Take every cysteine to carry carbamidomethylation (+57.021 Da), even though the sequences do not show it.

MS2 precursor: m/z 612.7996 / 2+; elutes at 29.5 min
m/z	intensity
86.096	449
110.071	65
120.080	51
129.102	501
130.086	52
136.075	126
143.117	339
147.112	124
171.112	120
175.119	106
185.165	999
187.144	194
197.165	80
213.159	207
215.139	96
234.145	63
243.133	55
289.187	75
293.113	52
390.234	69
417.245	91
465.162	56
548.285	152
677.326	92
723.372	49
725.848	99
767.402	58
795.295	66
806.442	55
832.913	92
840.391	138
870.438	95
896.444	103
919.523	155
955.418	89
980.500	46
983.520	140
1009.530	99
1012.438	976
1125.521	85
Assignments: 185.165 is a2; 1012.438 is y9; 129.102 is y1-H2O; 86.096 is immonium L/I; 143.117 is int IG-CO; 213.159 is b2; 548.285 is y5; 840.391 is y7; 136.075 is immonium Y; 147.112 is y1; 171.112 is int IG; 417.245 is y4; 955.418 is y8; 1125.521 is y10; 289.187 is y3; 465.162 is int GDYE; 130.086 is y1-NH3; 293.113 is int YE
Ranked matches:
1. VIGDYEMQAAK | near certain, 99%
Mods: none
Mass error: -0.8 ppm
Intensity explained: 71%
Backbone bonds with an ion: 8 of 10
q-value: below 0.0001
Neutral mass: 1223.585 Da
Residues the ladder does not order: Y5-E6
Probably co-isolated: KIIFSM[Oxidation]VGVSK (2+, m/z 612.85): 234.145 is y2; 390.234 is y4; 723.372 is y7; 870.438 is y8; 983.520 is y9

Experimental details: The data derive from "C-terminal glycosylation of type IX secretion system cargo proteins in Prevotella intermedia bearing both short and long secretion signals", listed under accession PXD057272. The sample material stems from Prevotella intermedia ATCC 25611 = DSM 20706. The study characterises C-terminal glycosylation and signal cleavage of type IX secretion system cargo proteins in Prevotella intermedia, which carry short or long C-terminal signal domains. Membrane and outer membrane vesicle fractions were partially deglycosylated, separated by SDS-PAGE into gel segments and analysed by LC-MS/MS; culture fluid proteins below 10 kDa were analysed to locate cleavage sites. Sample conditions: strain: ATCC 25611; medium: brain-heart infusion and tryptic soy broth with hemin, vitamin K and cysteine; time: 24 h growth. The protease used was trypsin. Run on Orbitrap Fusion Lumos.